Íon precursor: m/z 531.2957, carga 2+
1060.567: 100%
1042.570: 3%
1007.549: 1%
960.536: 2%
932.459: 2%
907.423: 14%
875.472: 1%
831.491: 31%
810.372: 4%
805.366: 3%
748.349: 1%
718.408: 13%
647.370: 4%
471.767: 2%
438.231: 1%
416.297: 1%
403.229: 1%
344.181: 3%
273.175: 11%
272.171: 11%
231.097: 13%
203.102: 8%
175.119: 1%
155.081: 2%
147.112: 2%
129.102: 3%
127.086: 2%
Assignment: TELADK(cam)VTK
Confidence: 0.40
Not ruled out: TELAD(cam)KVTK (0.35)
Fragment annotation for the first candidate:
129.102 y1-H2O
147.112 y1
203.102 a2
231.097 b2
344.181 b3
471.767 y8-H2O^2
647.370 y5
718.408 y6
831.491 y7
960.536 y8

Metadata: The sample was sourced from Mus musculus. Recorded for this sample: material: CD4+ effector T cells; extract: Strep-Tactin affinity purification of PD-1 complexes. Digestion of the proteins employed trypsin. The instrument used was Orbitrap Fusion Lumos. Note that fragments of known charge are reported as if singly charged.